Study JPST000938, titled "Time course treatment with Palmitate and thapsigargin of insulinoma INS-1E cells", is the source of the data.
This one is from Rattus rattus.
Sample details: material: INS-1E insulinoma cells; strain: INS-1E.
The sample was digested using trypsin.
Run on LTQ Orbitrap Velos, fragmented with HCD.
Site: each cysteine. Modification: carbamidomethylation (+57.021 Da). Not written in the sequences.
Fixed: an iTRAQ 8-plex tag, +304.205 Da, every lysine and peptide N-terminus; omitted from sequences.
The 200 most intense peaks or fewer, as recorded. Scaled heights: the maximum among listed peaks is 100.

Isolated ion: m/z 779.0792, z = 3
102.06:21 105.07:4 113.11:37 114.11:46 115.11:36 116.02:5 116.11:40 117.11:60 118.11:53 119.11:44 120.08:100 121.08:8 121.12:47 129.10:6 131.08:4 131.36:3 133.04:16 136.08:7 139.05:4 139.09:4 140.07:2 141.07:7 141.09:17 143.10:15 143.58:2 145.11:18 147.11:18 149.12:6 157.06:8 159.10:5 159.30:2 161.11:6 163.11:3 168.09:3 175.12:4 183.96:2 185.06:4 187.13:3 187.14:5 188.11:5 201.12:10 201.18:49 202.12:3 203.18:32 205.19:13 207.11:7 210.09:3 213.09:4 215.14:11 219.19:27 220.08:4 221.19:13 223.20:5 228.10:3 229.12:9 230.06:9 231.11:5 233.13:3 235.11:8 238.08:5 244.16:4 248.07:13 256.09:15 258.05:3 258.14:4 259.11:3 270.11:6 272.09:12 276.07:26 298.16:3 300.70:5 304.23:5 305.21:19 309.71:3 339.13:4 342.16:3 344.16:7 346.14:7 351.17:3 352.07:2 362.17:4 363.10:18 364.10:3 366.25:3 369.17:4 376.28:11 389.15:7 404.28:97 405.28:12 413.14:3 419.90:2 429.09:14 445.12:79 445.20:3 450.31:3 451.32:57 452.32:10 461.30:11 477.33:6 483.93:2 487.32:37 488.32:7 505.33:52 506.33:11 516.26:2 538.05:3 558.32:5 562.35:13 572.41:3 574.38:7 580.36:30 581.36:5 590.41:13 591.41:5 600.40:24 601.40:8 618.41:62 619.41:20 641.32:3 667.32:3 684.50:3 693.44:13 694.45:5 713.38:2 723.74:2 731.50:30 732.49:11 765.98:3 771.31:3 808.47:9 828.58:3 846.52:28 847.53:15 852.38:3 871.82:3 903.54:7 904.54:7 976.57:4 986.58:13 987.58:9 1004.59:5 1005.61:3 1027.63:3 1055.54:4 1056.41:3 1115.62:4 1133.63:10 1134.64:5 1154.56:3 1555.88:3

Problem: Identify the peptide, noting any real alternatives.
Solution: VTLLDGTEFSCDLEK (99%)

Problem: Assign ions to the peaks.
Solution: 102.06 -> immonium E, 113.11 -> tag reporter, 114.11 -> tag reporter, 115.11 -> tag reporter, 116.11 -> tag reporter, 117.11 -> tag reporter, 118.11 -> tag reporter, 119.11 -> tag reporter, 121.12 -> tag reporter, 133.04 -> immonium C(cam), 187.14 -> internal TL-CO, 201.12 -> internal LD-CO, 202.12 -> internal LD-CO 13C, 207.11 -> internal FS-CO, 215.14 -> internal TL, 220.08 -> internal SC-CO, 229.12 -> internal LD, 230.06 -> internal SC-H2O, 235.11 -> internal FS, 248.07 -> internal SC, 276.07 -> internal CD, 305.21 -> intact tag, 363.10 -> internal SCD, 364.10 -> internal SCD 13C, 376.28 -> a1, 389.15 -> internal CDL, 404.28 -> b1, 405.28 -> b1 13C, 451.32 -> y1, 452.32 -> y1 13C, 477.33 -> a2, 487.32 -> b2-H2O, 488.32 -> b2-H2O 13C, 505.33 -> b2, 506.33 -> b2 13C, 562.35 -> y2-H2O, 580.36 -> y2, 581.36 -> y2 13C, 590.41 -> a3, 591.41 -> a3 13C, 600.40 -> b3-H2O, 601.40 -> b3-H2O 13C, 618.41 -> b3, 619.41 -> b3 13C, 693.44 -> y3, 694.45 -> y3 13C, 731.50 -> b4, 732.49 -> b4 13C, 808.47 -> y4, 846.52 -> b5, 847.53 -> b5 13C, 903.54 -> b6, 904.54 -> b6 13C, 986.58 -> b7-H2O, 987.58 -> b7-H2O 13C, 1004.59 -> b7, 1005.61 -> b7 13C, 1055.54 -> y6, 1115.62 -> b8-H2O, 1133.63 -> b8, 1134.64 -> b8 13C